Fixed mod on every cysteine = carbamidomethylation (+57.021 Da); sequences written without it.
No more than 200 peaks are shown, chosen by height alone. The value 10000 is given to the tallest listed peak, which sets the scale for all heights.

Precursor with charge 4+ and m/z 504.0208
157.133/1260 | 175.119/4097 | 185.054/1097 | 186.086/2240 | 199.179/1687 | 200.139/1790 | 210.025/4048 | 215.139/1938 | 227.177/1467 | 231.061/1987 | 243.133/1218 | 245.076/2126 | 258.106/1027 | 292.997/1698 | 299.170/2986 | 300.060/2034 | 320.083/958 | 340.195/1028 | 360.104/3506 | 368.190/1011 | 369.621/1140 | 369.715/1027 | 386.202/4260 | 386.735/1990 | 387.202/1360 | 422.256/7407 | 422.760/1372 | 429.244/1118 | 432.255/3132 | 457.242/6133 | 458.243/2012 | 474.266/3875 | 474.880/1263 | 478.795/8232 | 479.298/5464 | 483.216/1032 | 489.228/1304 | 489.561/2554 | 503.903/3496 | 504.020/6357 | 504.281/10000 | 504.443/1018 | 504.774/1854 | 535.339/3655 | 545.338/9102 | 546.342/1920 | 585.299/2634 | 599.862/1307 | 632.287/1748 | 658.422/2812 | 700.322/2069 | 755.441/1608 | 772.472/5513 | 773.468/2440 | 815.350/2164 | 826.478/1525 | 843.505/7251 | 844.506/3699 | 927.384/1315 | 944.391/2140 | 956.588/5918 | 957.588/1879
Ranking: {"KGEAAQDDEILANIIKER": "very strong"}
PTMs: none
Explained intensity: 74%
Backbone bonds with an ion: 13 of 17
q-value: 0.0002
Identified fragments:
175.119: y1
186.086: int(AN)
199.179: int(IL-CO)
215.139: int(EI-CO)
227.177: int(IL)
231.061: int(DD)
243.133: int(EI)
245.076: int(DE)
258.106: int(GEA)
299.170: int(LAN)
360.104: int(DDE)
368.190: b4-H2O
386.202: b4
386.735: y6++
387.202: b4 M+1
422.256: y7++
422.760: y7++ M+1
429.244: a5
432.255: y3
457.242: b5
458.243: b5 M+1
478.795: y8++
479.298: y8++ M+1
504.020: precursor++++
535.339: y9++
545.338: y4
546.342: y4 M+1
585.299: b6
599.862: y10++
658.422: y5
700.322: b7
755.441: y6-NH3
772.472: y6
773.468: y6 M+1
815.350: b8
826.478: y7-NH3
843.505: y7
844.506: y7 M+1
944.391: b9
956.588: y8
957.588: y8 M+1

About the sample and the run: Species listed for the study: Leishmania tarentolae and Trypanosoma cruzi cruzi. Digestion: trypsin. Acquired on Q Exactive.